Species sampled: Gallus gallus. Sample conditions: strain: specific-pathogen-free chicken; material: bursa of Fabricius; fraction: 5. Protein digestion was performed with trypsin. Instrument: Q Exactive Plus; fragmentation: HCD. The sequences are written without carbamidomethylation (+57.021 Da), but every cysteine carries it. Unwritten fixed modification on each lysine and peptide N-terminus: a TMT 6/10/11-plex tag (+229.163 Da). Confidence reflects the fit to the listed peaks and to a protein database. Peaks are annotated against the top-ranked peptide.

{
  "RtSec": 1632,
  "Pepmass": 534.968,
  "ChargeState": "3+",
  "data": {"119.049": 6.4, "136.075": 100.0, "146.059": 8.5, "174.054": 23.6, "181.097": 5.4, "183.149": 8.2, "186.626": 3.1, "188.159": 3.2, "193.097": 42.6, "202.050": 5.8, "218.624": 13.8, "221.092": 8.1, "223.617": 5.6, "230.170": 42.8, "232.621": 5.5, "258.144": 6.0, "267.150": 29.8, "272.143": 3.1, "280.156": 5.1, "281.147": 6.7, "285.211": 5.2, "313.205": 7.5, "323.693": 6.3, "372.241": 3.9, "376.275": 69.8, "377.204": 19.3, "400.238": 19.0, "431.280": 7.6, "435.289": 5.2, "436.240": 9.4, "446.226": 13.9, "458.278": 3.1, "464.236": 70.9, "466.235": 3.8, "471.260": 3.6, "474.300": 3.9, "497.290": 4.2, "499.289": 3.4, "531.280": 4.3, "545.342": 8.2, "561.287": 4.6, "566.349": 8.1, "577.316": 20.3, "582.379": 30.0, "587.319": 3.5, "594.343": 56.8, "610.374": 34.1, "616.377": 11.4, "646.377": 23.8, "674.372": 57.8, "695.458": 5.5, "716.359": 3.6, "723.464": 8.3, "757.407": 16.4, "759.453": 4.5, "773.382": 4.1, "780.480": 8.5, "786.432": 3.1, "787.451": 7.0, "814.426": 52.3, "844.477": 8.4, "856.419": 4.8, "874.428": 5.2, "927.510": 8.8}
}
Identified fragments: 230.170: tag ion; 458.278: b2; 474.300: y4; 545.342: y5; 587.319: b3; 616.377: y6; 716.359: b4; 773.382: b5; 856.419: b6-H2O; 874.428: b6
Interpretation: VEEEGTLAAVLSR - 90%
Theoretical neutral mass: 1601.8827 Da | Intensity explained: 9%